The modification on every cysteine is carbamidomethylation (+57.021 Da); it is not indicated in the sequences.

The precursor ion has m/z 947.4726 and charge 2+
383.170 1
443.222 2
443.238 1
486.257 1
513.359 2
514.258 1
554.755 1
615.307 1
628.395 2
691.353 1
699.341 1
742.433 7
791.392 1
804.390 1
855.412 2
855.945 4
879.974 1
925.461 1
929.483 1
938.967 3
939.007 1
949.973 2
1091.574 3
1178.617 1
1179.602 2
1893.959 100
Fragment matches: 1893.959: precursor, 742.433: y6, 1091.574: y8, 938.967: precursor-NH3(2+), 628.395: y5, 443.222: b4, 855.412: y14(2+), 513.359: y4, 514.258: b5, 1178.617: y9, 615.307: b6
Best match: AIEEATTSWYNDKPLR
Probability: 0.90
PTMs: none
Chemical formula: C84H128N22O28
Monoisotopic mass: 1892.9268 Da
Explained intensity: 85%
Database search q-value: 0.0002
Order not shown by the fragments: A1-I2, W9-Y10, K13-R16

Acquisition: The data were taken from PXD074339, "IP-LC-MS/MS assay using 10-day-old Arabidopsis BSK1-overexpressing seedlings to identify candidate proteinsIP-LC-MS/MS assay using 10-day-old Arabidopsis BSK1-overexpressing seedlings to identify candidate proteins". Sampled organism(s): Arabidopsis thaliana. Sample details: material: seedlings; time: 10 days; extract: anti-GFP immunoprecipitation. Protease used: trypsin. Instrument: timsTOF Pro; fragmentation: CID.